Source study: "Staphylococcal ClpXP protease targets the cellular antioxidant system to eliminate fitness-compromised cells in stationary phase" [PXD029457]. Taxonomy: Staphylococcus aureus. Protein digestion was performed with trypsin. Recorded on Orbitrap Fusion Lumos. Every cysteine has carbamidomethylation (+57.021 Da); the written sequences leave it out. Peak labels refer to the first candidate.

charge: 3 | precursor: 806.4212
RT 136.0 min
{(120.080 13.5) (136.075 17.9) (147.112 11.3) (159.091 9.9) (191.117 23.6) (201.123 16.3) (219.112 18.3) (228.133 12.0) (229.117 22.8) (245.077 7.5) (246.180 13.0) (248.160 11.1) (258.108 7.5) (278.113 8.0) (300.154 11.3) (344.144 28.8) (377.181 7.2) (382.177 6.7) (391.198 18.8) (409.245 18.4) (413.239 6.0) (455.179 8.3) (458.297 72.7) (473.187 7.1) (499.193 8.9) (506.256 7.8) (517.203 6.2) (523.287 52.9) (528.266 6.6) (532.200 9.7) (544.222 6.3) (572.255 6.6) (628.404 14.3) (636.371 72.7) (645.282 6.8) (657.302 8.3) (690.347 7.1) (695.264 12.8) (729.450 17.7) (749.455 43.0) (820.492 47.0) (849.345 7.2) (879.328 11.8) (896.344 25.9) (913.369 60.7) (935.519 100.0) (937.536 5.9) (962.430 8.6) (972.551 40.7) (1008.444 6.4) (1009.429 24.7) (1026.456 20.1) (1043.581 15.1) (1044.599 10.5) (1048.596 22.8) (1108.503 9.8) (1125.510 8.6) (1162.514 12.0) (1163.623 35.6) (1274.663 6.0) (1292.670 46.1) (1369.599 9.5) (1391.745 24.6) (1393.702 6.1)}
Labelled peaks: 147.11: y1 | 159.09: imm(W) | 248.16: y2 | 258.11: b3-H2O | 458.30: y4 | 628.40: y6 | 729.45: y7 | 849.35: b8 | 962.43: b9 | 972.55: y9 | 1043.58: y10 | 1162.51: b11
Interpretation: STSLSEEDIAEVIAGWTGIPLTK [0.90]
Mods: none | Elemental formula: C107H173N25O38 | Monoisotopic mass: 2416.2373 Da | Error: +1.8 ppm | Intensity explained: 19% | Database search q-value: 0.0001 | From protein: ATP-dependent Clp protease ATP-binding subunit ClpC (clpC, Q99W78) | Position in protein: 468-490 | Taxon: Staphylococcus aureus | Neutral mass: 2416.242 Da | Residues whose order the peaks leave open: S1-D8, A10-E11, V12-I13, G15-W16, G18-I19, P20-L21
Likely co-fragmented peptide: AFYSNSNEIVEDLDAIINYVK, charge 3, m/z 806.40; its peaks: 219.11: b2 | 246.18: y2 | 382.18: b3 | 409.25: y3 | 523.29: y4 | 636.37: y5 | 749.46: y6 | 820.49: y7 | 913.37: b8 | 935.52: y8 | 1026.46: b9 | 1048.60: y9 | 1163.62: y10 | 1292.67: y11 | 1391.75: y12